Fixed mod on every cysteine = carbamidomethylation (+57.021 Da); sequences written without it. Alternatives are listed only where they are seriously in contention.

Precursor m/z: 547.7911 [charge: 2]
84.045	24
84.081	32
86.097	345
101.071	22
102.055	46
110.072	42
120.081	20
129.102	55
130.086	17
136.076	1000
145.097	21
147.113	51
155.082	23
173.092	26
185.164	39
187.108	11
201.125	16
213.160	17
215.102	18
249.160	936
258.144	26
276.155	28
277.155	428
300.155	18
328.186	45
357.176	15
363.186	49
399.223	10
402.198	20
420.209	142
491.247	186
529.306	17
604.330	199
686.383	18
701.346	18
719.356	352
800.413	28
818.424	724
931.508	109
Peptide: YLVDLAGSEK - near certain, 99%
Modifications: none; Formula: C49H79N11O17; Theoretical neutral mass: 1093.5655 Da; Intensity explained: 96%; Measured neutral mass: 1093.568 Da; Residues the ladder does not order: none
Explained peaks:
immonium E-H2O	84.045
immonium K-NH3	84.081
immonium L/I	86.097
immonium E	102.055
y1-H2O+	129.102
y1-NH3+	130.086
immonium Y	136.076
y1+	147.113
internal LV-CO	185.164
internal VD-CO	187.108
internal LV	213.160
internal VD	215.102
a2+	249.160
y2-H2O+	258.144
y2+	276.155
b2+	277.155
internal DLA	300.155
internal LVD	328.186
internal DLAG	357.176
y3+	363.186
internal VDLA	399.223
y4-H2O+	402.198
y4+	420.209
b4+	491.247
b5+	604.330
y7-H2O+	701.346
y7+	719.356
y8-H2O+	800.413
y8+	818.424
y9+	931.508

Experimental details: The sample was prepared from Homo sapiens. Sample details: run type: fraction series; strain: MHCC97H; material: cells; health: hepatocellular carcinoma; method: Q Exactive, data-dependent LC-MS/MS; fraction: fraction 3. Fragmentation | HCD.